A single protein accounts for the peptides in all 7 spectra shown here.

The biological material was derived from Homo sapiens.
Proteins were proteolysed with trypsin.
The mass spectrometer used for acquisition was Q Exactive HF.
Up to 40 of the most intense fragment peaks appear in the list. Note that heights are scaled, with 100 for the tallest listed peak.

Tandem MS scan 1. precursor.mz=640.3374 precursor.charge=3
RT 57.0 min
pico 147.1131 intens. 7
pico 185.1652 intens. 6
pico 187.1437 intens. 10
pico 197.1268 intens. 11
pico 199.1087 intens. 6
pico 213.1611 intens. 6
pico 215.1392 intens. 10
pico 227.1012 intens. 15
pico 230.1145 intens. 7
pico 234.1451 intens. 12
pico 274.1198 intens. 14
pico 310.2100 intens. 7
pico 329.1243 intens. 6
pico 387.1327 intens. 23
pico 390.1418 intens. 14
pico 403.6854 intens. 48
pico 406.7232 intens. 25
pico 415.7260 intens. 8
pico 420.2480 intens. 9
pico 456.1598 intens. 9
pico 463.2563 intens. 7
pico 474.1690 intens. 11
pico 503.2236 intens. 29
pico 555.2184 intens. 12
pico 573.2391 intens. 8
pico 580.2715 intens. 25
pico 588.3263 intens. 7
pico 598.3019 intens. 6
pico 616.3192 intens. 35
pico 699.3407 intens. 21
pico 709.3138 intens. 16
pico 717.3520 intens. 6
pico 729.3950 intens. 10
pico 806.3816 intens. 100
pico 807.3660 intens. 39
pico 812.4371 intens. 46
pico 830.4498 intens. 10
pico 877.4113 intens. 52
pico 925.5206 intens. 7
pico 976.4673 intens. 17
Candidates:
1. IC(+57.02)TQLLTLVAPEC(+57.02)SVSK: high, 99%
Ions assigned: 806.3816 y7, 877.4113 y8, 403.6854 y7^2+, 812.4371 b7-H2O, 616.3192 b5, 503.2236 b4, 580.2715 y5, 387.1327 int. PEC(+57.02), 976.4673 y9, 709.3138 y6, 227.1012 int. PE, 274.1198 b2, 390.1418 int. C(+57.02)TQ, 234.1451 y2, 197.1268 int. LT-H2O, 187.1437 int. LT-CO, 215.1392 int. LT, 830.4498 b7, 729.3950 b6, 420.2480 y4, 147.1131 y1, 230.1145 int. TQ, 925.5206 b8-H2O, 199.1087 int. PE-CO, 213.1611 int. LV, 598.3019 b5-H2O, 185.1652 int. LV-CO

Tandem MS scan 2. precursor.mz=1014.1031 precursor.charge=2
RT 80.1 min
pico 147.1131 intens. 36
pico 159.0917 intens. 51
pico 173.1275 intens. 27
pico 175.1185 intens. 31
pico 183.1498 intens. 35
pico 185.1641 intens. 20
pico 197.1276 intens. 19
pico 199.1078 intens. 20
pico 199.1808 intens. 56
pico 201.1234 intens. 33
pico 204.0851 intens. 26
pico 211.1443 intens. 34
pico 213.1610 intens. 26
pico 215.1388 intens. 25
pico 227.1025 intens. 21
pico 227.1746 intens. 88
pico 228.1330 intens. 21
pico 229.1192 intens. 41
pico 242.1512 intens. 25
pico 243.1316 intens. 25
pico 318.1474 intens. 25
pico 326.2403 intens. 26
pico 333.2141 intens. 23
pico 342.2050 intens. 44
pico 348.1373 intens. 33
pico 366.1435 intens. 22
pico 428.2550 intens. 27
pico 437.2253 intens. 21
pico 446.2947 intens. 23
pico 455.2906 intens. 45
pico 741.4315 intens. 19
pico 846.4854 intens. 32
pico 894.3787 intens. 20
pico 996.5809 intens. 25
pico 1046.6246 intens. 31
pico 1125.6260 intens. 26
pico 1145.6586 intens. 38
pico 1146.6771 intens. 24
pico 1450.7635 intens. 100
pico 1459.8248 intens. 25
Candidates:
1. IIVELGASVVTVSEAIISVK: high, 99%
Ions assigned: 227.1746 b2, 199.1808 a2, 455.2906 b4, 1145.6586 y11, 147.1131 y1, 846.4854 y8, 1046.6246 y10, 326.2403 b3, 1459.8248 y15, 242.1512 int. LGA, 333.2141 y3, 446.2947 y4

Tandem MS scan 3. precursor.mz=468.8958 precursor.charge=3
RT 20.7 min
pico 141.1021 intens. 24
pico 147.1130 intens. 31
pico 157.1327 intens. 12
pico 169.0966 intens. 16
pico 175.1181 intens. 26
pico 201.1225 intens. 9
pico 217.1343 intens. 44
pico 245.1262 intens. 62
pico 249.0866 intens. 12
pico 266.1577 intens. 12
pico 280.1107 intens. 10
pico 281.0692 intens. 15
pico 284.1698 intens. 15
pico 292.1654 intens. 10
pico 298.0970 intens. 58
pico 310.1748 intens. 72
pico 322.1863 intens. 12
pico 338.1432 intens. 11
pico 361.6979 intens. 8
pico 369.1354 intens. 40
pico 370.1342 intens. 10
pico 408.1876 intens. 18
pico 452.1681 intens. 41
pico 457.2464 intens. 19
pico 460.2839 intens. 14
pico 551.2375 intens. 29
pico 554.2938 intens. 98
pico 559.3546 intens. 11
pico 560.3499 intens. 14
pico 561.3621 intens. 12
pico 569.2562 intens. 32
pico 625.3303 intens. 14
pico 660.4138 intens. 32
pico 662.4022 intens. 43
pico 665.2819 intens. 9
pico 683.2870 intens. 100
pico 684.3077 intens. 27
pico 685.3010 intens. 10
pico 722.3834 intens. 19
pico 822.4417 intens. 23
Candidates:
1. C(+57.02)HATVNPAPFYK: high, 99%
Ions assigned: 683.2870 b6, 554.2938 y4, 310.1748 y2, 245.1262 int. PF, 298.0970 b2, 217.1343 int. PF-CO, 452.1681 b4-H2O, 369.1354 b3, 569.2562 b5, 147.1130 y1, 551.2375 b5-H2O, 141.1021 int. PA-CO, 457.2464 y3, 722.3834 y6, 169.0966 int. PA, 625.3303 y5, 292.1654 y2-H2O, 665.2819 b6-H2O, 201.1225 int. TV, 361.6979 y6^2+

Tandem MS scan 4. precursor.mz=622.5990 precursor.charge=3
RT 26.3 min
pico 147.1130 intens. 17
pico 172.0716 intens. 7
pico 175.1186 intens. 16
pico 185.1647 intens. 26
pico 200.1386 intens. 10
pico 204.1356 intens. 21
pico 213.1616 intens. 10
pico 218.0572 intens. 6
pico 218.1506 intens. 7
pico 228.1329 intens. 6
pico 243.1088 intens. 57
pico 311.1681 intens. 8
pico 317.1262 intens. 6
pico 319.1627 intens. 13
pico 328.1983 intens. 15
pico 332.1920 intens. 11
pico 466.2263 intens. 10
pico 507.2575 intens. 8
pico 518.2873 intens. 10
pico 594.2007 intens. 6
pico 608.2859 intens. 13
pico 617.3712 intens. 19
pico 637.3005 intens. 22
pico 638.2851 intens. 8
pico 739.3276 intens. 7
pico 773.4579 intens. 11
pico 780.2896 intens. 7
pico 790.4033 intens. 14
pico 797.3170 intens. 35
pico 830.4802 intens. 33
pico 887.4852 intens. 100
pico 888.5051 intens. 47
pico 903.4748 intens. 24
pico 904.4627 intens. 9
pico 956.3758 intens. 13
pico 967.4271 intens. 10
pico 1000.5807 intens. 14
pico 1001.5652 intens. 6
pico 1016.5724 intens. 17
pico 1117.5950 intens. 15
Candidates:
1. KYMGQMC(+57.02)GLC(+57.02)GNFDGK: high, 99%
Ions assigned: 797.3170 y7, 637.3005 y6, 204.1356 y2, 147.1130 y1, 956.3758 b8, 608.2859 b5, 319.1627 y3, 967.4271 y9, 466.2263 y4, 780.2896 y7-NH3, 739.3276 b6, 317.1262 int. MGQ

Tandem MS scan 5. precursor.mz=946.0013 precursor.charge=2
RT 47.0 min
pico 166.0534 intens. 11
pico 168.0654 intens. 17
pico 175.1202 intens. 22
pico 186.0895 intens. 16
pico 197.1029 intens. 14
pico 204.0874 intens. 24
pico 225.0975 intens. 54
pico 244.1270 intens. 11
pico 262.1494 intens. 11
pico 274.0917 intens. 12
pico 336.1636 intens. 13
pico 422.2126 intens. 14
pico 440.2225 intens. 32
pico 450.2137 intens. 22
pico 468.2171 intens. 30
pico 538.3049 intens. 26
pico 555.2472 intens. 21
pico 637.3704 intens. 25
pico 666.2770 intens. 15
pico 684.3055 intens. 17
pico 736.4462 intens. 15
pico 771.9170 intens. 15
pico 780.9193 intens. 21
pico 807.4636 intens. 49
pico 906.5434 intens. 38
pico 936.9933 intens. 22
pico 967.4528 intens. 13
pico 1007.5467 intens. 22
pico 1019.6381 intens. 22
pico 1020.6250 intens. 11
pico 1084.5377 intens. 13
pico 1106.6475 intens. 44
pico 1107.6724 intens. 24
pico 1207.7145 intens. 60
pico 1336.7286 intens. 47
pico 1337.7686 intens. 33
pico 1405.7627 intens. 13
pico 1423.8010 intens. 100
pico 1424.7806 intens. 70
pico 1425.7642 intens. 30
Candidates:
1. SGVSHSETSLVAVVYLSR: high, 99%
Ions assigned: 1423.8010 y13, 1207.7145 y11, 225.0975 int. SH, 807.4636 y7, 1336.7286 y12, 1106.6475 y10, 906.5434 y8, 468.2171 b5, 538.3049 y4, 637.3704 y5, 1019.6381 y9, 936.9933 p-H2O^2+, 450.2137 b5-H2O, 175.1202 y1, 555.2472 b6, 780.9193 y14^2+, 684.3055 b7, 771.9170 y14-H2O^2+, 666.2770 b7-H2O, 736.4462 y6, 197.1029 int. SH-CO, 1405.7627 y13-H2O, 967.4528 b10-H2O, 1084.5377 b11, 262.1494 y2, 244.1270 b3

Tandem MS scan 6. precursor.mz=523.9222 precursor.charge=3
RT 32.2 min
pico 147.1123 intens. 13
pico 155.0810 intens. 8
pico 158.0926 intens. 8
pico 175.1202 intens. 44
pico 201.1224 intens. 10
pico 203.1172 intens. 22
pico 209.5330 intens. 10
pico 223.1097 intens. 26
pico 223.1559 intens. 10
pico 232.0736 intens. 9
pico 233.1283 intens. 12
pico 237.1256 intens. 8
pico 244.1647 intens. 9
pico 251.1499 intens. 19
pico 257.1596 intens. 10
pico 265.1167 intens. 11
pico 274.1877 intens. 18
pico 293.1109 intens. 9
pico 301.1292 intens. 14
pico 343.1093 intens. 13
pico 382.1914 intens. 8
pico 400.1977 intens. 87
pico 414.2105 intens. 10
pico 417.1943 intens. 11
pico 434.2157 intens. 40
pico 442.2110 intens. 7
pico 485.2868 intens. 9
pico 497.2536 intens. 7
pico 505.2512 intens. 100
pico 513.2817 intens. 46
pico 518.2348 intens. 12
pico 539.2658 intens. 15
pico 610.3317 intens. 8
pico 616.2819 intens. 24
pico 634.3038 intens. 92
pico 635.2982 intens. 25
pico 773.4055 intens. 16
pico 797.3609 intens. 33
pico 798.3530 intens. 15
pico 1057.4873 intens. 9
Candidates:
1. VYHLPYYEAC(+57.02)VR: high, 99%
Ions assigned: 505.2512 y4, 634.3038 y5, 400.1977 b3, 513.2817 b4, 175.1202 y1, 434.2157 y3, 797.3609 y6, 616.2819 y5-H2O, 251.1499 int. HL, 274.1877 y2, 773.4055 b6, 301.1292 int. YH, 417.1943 y3-NH3, 265.1167 int. YE-CO, 257.1596 y2-NH3, 223.1559 int. HL-CO, 414.2105 int. YHL, 293.1109 int. YE, 485.2868 a4, 232.0736 int. AC(+57.02), 1057.4873 y8, 610.3317 b5, 158.0926 y1-NH3, 382.1914 b3-H2O

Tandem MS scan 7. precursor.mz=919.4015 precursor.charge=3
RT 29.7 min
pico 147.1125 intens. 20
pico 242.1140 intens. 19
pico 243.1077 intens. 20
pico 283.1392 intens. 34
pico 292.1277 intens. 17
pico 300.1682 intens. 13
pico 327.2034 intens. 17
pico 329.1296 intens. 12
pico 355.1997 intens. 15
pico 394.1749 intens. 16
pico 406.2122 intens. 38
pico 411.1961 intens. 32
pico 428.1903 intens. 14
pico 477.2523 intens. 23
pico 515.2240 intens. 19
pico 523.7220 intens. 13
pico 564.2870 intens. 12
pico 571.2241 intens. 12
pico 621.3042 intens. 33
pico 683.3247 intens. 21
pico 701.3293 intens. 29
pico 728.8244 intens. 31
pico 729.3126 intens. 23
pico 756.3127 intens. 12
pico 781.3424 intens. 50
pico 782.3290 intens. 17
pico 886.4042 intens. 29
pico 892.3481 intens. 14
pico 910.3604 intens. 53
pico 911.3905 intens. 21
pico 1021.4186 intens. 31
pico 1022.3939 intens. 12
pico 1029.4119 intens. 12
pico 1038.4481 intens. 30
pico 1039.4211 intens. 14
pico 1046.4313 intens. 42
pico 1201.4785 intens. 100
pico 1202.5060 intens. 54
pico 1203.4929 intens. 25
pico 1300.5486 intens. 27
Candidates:
1. SPGLC(+57.02)SVGQC(+57.02)PANQVYQEC(+57.02)GSAC(+57.02)VK: high, 99%
Ions assigned: 1201.4785 y10, 910.3604 y8, 781.3424 y7, 1046.4313 b10, 406.2122 y3, 283.1392 int. PAN, 621.3042 y6, 411.1961 int. PANQ, 1021.4186 y9-NH3, 1038.4481 y9, 701.3293 b7, 886.4042 b9, 1300.5486 y11, 477.2523 y4, 683.3247 b7-H2O, 243.1077 int. NQ, 147.1125 y1, 242.1140 b3, 515.2240 b5, 292.1277 int. YQ, 327.2034 a4, 355.1997 b4, 892.3481 y8-H2O, 329.1296 int. C(+57.02)PA, 1029.4119 b10-NH3, 564.2870 y5

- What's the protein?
  Mucin-6 (MUC6, Q6W4X9).